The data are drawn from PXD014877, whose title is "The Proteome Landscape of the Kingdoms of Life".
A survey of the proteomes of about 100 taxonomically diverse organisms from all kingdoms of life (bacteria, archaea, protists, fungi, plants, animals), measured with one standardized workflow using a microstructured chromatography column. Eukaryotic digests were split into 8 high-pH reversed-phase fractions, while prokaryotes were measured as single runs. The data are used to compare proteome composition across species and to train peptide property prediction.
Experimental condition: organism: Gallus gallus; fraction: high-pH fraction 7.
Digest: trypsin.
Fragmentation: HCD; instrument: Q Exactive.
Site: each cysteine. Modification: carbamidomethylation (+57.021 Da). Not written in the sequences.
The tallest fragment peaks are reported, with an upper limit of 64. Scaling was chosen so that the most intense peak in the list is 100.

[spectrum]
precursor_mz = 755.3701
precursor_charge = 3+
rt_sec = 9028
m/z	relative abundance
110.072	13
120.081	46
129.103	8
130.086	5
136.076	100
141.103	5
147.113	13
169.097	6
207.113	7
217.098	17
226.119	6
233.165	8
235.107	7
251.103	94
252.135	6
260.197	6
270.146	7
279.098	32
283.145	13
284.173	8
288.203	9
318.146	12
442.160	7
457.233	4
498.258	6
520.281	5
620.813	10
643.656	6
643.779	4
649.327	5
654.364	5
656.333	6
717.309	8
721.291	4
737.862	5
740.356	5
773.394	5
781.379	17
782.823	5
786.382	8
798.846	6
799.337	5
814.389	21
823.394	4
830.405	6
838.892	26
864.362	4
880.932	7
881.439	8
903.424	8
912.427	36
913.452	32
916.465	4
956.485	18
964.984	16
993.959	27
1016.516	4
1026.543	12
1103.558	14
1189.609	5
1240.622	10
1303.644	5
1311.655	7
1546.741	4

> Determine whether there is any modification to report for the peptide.
No, nothing to report.

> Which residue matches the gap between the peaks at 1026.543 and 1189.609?
A difference of 163.066 is observed; it matches tyrosine (Y), residue mass 163.063.

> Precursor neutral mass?
2263.088 Da, from (m/z − 1.00728) × 3.

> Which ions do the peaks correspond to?
110.072 imm H | 120.081 imm F | 129.103 y1-H2O | 130.086 y1-NH3 | 136.076 imm Y | 141.103 internal-PA-CO | 147.113 y1 | 169.097 internal-PA | 207.113 a2 | 217.098 b2-H2O | 235.107 b2 | 252.135 internal-TPA-H2O | 270.146 internal-TPA | 284.173 y2 | 318.146 b3-H2O | 457.233 y7^2+ | 498.258 internal-PATLD | 643.656 y16^3+ | 654.364 y5 | 814.389 y6 | 830.405 y13^2+ | 880.932 y14^2+ | 881.439 y14^2+ isotope | 913.452 y7 | 916.465 y15^2+ | 956.485 y16-NH3^2+ | 964.984 y16^2+ | 1026.543 y8 | 1189.609 y9 | 1303.644 y10 | 1546.741 y12

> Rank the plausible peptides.
#1 FSTPATLDQNYIVCELQHK | 99%